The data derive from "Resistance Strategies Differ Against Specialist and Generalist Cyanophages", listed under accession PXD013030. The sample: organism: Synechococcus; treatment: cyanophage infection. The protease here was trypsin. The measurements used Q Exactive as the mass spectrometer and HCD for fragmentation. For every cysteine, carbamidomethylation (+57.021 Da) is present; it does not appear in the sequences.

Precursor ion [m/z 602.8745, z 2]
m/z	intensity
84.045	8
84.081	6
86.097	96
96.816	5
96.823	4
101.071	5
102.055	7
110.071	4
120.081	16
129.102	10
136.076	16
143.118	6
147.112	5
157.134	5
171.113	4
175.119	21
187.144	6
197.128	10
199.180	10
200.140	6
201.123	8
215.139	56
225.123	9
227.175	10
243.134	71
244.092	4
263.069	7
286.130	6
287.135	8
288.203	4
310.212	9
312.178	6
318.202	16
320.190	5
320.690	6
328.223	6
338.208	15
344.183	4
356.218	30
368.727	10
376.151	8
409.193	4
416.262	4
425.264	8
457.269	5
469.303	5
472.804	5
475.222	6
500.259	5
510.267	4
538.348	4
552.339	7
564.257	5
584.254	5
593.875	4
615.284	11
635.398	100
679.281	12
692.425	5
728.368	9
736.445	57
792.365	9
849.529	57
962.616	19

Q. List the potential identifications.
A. ELILTPIIHR (confidence 0.99)

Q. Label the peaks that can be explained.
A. immonium E-H2O 84.045, immonium L/I 86.097, a1 102.055, immonium H 110.071, y1 175.119, int. LI-CO 199.180, a2 215.139, b2-H2O 225.123, int. LI 227.175, b2 243.134, y2 312.178, y5^2+ 318.202, a3 328.223, b3-H2O 338.208, b3 356.218, y6^2+ 368.727, y7-H2O^2+ 416.262, y3 425.264, b4 469.303, y8-H2O^2+ 472.804, y4 538.348, b5-H2O 552.339, p-H2O^2+ 593.875, y5 635.398, y6 736.445, y7 849.529, y8 962.616

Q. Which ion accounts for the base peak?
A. m/z 635.398 = y5; the last 5 residues (PIIHR), charge 1+.

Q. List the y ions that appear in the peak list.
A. y1, y2, y3, y4, y5, y6, y7 and y8.

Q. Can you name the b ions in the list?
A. b2, b3 and b4.